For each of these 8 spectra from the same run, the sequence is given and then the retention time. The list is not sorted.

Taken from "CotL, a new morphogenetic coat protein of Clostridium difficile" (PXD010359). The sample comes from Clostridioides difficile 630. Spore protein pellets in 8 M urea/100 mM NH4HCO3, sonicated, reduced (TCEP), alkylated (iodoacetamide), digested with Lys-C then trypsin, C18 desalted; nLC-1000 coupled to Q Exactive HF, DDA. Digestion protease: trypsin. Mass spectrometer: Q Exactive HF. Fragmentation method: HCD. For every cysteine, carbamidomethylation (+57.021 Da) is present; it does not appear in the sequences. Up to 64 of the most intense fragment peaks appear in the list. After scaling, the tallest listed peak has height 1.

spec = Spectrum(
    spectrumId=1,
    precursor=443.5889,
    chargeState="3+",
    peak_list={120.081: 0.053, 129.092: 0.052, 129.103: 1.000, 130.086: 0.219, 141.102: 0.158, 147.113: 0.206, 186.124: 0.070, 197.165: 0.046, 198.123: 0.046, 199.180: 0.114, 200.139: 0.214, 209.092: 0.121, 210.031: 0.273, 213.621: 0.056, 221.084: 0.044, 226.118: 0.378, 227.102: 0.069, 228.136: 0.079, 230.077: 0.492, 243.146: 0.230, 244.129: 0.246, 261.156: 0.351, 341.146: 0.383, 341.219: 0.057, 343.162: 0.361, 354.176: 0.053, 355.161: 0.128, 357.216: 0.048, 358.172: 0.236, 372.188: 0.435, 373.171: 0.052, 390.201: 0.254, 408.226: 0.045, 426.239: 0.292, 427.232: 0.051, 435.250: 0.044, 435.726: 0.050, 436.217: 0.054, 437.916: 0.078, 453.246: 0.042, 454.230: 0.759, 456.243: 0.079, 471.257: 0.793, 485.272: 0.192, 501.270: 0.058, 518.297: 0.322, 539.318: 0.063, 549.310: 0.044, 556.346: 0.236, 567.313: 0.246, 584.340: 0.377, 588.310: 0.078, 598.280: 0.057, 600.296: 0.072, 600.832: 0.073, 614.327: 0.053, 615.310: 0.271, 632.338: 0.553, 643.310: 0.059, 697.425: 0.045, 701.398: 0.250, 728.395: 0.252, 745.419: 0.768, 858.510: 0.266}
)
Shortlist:
1. KDNIILNKENK	very high, 99%
Interpreted peaks: {"147.113": "y(1)", "261.156": "y(2)", "390.201": "y(3)", "518.297": "y(4)", "632.338": "y(5)", "745.419": "y(6)", "858.510": "y(7)", "600.832": "y(10)^2", "244.129": "b(2)", "358.172": "b(3)", "471.257": "b(4)", "584.340": "b(5)", "697.425": "b(6)", "129.103": "y(1)-H2O", "130.086": "y(1)-NH3", "243.146": "y(2)-H2O", "372.188": "y(3)-H2O", "373.171": "y(3)-NH3", "501.270": "y(4)-NH3", "614.327": "y(5)-H2O", "615.310": "y(5)-NH3", "728.395": "y(6)-NH3", "226.118": "b(2)-H2O", "227.102": "b(2)-NH3", "341.146": "b(3)-NH3", "453.246": "b(4)-H2O", "454.230": "b(4)-NH3", "567.313": "b(5)-NH3", "556.346": "a(5)", "437.916": "p-NH3^3", "200.139": "internal NI-CO", "228.136": "internal NI", "230.077": "internal DN", "341.219": "internal NII", "343.162": "internal DNI", "456.243": "internal DNII", "485.272": "internal LNKE"}
Elution time: 18.1 minutes

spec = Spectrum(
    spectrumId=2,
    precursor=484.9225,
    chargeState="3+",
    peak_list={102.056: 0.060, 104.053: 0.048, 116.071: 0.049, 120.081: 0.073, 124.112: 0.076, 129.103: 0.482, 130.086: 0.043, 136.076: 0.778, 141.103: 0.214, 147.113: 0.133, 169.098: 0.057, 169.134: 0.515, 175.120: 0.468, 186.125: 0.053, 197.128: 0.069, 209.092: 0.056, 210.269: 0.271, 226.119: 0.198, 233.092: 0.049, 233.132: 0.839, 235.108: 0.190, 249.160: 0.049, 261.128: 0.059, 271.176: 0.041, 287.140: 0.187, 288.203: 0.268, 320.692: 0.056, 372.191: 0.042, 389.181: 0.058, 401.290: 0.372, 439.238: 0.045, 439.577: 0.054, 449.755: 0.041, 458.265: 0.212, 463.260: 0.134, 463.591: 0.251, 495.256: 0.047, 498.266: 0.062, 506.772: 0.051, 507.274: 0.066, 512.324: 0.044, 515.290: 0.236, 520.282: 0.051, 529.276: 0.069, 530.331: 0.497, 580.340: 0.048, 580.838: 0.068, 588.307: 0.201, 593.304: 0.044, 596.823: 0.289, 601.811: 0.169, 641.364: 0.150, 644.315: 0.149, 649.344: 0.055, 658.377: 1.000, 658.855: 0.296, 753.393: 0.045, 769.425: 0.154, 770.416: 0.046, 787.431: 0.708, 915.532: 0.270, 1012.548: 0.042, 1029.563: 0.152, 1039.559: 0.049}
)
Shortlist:
1. M(ox)LYNKEQELLR	very high, 99%
Interpreted peaks: {"175.120": "y(1)", "288.203": "y(2)", "401.290": "y(3)", "530.331": "y(4)", "787.431": "y(6)", "915.532": "y(7)", "458.265": "y(7)^2", "1029.563": "y(8)", "515.290": "y(8)^2", "596.823": "y(9)^2", "261.128": "b(2)", "271.176": "y(2)-NH3", "512.324": "y(4)-H2O", "641.364": "y(5)-NH3", "320.692": "y(5)-H2O^2", "769.425": "y(6)-H2O", "770.416": "y(6)-NH3", "449.755": "y(7)-NH3^2", "1012.548": "y(8)-NH3", "506.772": "y(8)-NH3^2", "588.307": "y(9)-NH3^2", "197.128": "b(2)-CH4SO", "389.181": "b(6)-H2O^2", "233.132": "a(2)", "463.591": "p-CH4SO^3", "372.191": "internal NKE", "102.056": "E immonium", "104.053": "M immonium", "136.076": "Y immonium"}
Elution time: 38.1 minutes

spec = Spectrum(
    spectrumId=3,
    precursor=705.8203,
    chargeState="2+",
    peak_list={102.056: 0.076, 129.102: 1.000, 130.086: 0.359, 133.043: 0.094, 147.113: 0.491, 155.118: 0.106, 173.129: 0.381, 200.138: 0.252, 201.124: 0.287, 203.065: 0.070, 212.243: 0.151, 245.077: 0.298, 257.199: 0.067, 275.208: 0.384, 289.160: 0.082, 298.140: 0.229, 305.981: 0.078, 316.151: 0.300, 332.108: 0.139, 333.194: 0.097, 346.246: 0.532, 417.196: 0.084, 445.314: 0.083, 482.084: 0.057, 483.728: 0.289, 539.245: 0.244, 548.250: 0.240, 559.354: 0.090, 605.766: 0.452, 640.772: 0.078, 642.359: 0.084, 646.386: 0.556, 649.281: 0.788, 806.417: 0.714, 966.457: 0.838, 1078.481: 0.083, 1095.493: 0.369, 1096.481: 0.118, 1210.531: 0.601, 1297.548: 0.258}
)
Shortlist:
1. LSDECCSNVAKK	very high, 99%
Interpreted peaks: {"147.113": "y(1)", "275.208": "y(2)", "346.246": "y(3)", "445.314": "y(4)", "559.354": "y(5)", "646.386": "y(6)", "806.417": "y(7)", "966.457": "y(8)", "483.728": "y(8)^2", "1095.493": "y(9)", "548.250": "y(9)^2", "1210.531": "y(10)", "605.766": "y(10)^2", "1297.548": "y(11)", "649.281": "y(11)^2", "201.124": "b(2)", "316.151": "b(3)", "129.102": "y(1)-H2O", "130.086": "y(1)-NH3", "257.199": "y(2)-H2O", "1078.481": "y(9)-NH3", "539.245": "y(9)-H2O^2", "640.772": "y(11)-NH3^2", "298.140": "b(3)-H2O", "173.129": "a(2)", "200.138": "internal AK", "203.065": "internal SD", "245.077": "internal DE", "332.108": "internal SDE", "102.056": "E immonium", "133.043": "C(cam) immonium"}
Elution time: 16.0 minutes

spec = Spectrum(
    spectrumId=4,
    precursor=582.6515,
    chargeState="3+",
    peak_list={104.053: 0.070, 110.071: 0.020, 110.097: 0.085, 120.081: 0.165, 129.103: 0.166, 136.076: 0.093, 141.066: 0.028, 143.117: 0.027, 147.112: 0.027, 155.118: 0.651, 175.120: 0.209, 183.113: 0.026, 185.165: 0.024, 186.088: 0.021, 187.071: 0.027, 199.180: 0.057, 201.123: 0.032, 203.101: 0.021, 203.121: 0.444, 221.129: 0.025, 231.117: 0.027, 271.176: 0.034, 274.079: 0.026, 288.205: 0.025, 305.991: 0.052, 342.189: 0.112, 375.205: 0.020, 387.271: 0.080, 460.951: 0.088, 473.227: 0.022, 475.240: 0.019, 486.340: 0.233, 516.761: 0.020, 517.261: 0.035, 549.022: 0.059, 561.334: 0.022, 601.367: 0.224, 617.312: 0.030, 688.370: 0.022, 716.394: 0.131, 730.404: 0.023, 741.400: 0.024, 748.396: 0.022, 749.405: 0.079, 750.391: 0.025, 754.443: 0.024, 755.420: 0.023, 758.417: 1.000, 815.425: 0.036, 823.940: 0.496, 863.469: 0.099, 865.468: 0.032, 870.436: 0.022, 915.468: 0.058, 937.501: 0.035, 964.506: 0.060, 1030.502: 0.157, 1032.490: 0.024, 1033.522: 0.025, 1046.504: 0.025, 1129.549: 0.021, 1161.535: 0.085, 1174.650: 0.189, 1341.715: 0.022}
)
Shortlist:
1. VMGQRPLTFDDVVIR	very high, 99%
Interpreted peaks: {"175.120": "y(1)", "288.205": "y(2)", "387.271": "y(3)", "486.340": "y(4)", "601.367": "y(5)", "716.394": "y(6)", "863.469": "y(7)", "964.506": "y(8)", "1174.650": "y(10)", "758.417": "y(13)^2", "823.940": "y(14)^2", "231.117": "b(2)", "271.176": "y(2)-NH3", "749.405": "y(13)-H2O^2", "815.425": "y(14)-NH3^2", "865.468": "b(8)-H2O", "203.121": "a(2)", "186.088": "internal GQ", "342.189": "internal GQR", "473.227": "internal MGQR", "104.053": "M immonium", "120.081": "F immonium"}
Elution time: 69.3 minutes

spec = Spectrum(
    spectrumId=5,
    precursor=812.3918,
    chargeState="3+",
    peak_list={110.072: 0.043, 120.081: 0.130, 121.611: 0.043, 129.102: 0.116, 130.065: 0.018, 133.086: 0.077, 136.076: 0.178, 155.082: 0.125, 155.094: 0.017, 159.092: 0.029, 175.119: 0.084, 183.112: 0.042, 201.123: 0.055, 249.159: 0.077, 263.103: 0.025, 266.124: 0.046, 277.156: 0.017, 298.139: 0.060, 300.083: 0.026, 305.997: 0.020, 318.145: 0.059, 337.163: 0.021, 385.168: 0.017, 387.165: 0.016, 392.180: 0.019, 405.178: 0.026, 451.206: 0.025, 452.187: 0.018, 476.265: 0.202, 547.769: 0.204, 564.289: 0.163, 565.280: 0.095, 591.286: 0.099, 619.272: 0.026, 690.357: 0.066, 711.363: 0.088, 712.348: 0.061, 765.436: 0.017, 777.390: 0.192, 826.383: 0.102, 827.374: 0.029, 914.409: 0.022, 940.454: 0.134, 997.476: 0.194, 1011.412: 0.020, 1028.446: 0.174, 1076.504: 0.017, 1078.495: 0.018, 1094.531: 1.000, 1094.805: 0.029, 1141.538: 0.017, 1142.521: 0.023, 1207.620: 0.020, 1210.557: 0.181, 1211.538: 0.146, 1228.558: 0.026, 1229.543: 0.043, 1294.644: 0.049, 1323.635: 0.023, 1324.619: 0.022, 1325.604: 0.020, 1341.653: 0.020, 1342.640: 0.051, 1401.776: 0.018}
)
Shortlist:
1. HQANLFDSDLSLPGYSVDAMVR	very high, 99%
Interpreted peaks: {"175.119": "y(1)", "476.265": "y(4)", "591.286": "y(5)", "690.357": "y(6)", "777.390": "y(7)", "940.454": "y(8)", "997.476": "y(9)", "1094.531": "y(10)", "547.769": "y(10)^2", "1207.620": "y(11)", "1294.644": "y(12)", "266.124": "b(2)", "337.163": "b(3)", "451.206": "b(4)", "564.289": "b(5)", "711.363": "b(6)", "826.383": "b(7)", "1028.446": "b(9)", "1141.538": "b(10)", "1228.558": "b(11)", "1341.653": "b(12)", "405.178": "b(7)-NH3^2", "1011.412": "b(9)-NH3", "1210.557": "b(11)-H2O", "1211.538": "b(11)-NH3", "1323.635": "b(12)-H2O", "1324.619": "b(12)-NH3", "155.082": "internal PG", "183.112": "internal LS-H2O", "201.123": "internal LS", "263.103": "internal FD", "318.145": "internal PGY", "619.272": "internal PGYSVD", "110.072": "H immonium", "120.081": "F immonium", "136.076": "Y immonium"}
Elution time: 93.4 minutes

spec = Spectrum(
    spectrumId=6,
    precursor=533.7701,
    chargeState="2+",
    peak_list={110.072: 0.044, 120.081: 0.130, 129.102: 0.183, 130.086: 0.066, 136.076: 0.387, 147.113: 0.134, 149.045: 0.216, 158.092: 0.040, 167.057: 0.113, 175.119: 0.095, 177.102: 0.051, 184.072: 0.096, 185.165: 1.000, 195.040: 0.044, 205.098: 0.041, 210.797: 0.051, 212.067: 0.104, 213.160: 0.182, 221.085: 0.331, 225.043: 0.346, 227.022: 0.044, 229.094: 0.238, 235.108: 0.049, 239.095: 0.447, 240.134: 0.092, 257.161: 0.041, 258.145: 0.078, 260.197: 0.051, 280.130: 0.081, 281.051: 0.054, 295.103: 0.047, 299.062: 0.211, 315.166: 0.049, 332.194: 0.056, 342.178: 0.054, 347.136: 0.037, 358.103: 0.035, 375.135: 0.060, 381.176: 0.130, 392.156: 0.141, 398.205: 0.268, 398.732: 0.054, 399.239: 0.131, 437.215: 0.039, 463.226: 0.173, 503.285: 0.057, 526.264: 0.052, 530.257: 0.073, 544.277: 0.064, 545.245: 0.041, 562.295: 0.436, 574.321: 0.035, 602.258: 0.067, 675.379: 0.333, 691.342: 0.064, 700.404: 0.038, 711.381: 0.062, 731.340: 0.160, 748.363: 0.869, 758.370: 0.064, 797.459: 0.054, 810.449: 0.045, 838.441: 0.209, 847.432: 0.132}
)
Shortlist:
1. NNYIVSNSR	high, 90%
Interpreted peaks: {"175.119": "y(1)", "463.226": "y(4)", "562.295": "y(5)", "675.379": "y(6)", "838.441": "y(7)", "229.094": "b(2)", "392.156": "b(3)", "691.342": "b(6)", "158.092": "y(1)-NH3", "212.067": "b(2)-NH3", "136.076": "Y immonium"}
Elution time: 24.2 minutes

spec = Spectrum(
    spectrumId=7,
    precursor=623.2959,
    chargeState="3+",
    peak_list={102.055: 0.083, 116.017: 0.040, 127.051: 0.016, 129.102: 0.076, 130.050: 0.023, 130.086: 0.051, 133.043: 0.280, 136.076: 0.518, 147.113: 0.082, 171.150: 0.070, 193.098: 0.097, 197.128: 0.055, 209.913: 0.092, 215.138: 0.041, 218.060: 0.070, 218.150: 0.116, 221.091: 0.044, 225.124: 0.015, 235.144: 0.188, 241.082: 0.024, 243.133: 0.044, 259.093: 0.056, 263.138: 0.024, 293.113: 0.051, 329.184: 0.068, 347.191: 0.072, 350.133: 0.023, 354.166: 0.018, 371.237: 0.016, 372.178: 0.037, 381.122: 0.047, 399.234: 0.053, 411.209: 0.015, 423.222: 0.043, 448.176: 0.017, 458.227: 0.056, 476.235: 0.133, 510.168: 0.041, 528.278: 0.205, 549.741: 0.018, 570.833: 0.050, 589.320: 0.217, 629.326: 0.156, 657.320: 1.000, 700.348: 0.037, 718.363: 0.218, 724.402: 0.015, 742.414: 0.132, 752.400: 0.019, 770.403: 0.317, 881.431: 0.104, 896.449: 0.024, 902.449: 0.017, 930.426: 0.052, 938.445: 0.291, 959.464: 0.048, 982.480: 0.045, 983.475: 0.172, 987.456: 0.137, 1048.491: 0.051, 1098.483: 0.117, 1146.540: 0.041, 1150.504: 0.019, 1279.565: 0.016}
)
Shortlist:
1. RELEEICGYEIEEAK	very high, 99%
Interpreted peaks: {"147.113": "y(1)", "218.150": "y(2)", "347.191": "y(3)", "476.235": "y(4)", "589.320": "y(5)", "718.363": "y(6)", "881.431": "y(7)", "938.445": "y(8)", "1098.483": "y(9)", "549.741": "y(9)^2", "399.234": "b(3)", "528.278": "b(4)", "657.320": "b(5)", "770.403": "b(6)", "930.426": "b(7)", "987.456": "b(8)", "1279.565": "b(10)", "129.102": "y(1)-H2O", "130.086": "y(1)-NH3", "329.184": "y(3)-H2O", "458.227": "y(4)-H2O", "700.348": "y(6)-H2O", "752.400": "b(6)-H2O", "371.237": "a(3)", "629.326": "a(5)", "742.414": "a(6)", "959.464": "a(8)", "193.098": "internal GY-CO", "215.138": "internal EL-CO", "218.060": "internal CG", "221.091": "internal GY", "225.124": "internal EL-H2O", "241.082": "internal EE-H2O", "243.133": "internal EL", "259.093": "internal EE", "293.113": "internal YE", "350.133": "internal GYE", "354.166": "internal ELE-H2O", "372.178": "internal ELE", "381.122": "internal CGY", "510.168": "internal CGYE", "102.055": "E immonium", "133.043": "C(cam) immonium", "136.076": "Y immonium"}
Elution time: 51.2 minutes

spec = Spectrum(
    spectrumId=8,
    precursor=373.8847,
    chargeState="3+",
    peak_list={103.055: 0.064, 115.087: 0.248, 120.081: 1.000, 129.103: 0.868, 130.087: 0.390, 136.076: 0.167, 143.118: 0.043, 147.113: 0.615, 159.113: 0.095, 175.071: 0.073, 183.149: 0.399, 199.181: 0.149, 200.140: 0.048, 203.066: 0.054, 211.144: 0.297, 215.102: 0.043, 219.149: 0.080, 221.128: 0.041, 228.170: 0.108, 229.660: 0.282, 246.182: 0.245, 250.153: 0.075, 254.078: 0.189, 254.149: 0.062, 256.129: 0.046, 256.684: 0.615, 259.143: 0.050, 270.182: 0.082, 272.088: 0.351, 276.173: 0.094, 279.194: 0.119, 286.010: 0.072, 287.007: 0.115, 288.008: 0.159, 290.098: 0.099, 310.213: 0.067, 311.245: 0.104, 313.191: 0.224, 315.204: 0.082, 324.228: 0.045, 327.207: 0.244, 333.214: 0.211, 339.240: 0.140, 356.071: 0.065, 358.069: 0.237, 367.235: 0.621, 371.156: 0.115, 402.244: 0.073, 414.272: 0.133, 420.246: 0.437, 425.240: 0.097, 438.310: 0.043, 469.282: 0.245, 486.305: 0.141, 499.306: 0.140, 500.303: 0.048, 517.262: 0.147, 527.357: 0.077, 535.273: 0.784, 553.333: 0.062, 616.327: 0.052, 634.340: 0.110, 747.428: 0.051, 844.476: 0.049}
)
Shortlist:
1. FKPLVDSSVK	very high, 99%
Interpreted peaks: {"147.113": "y(1)", "246.182": "y(2)", "333.214": "y(3)", "420.246": "y(4)", "535.273": "y(5)", "634.340": "y(6)", "747.428": "y(7)", "844.476": "y(8)", "276.173": "b(2)", "486.305": "b(4)", "129.103": "y(1)-H2O", "130.087": "y(1)-NH3", "228.170": "y(2)-H2O", "315.204": "y(3)-H2O", "517.262": "y(5)-H2O", "616.327": "y(6)-H2O", "259.143": "b(2)-NH3", "469.282": "b(4)-NH3", "272.088": "internal DSS-H2O", "290.098": "internal DSS", "310.213": "internal PLV", "339.240": "internal KPL", "425.240": "internal PLVD", "438.310": "internal KPLV", "120.081": "F immonium"}
Elution time: 36.8 minutes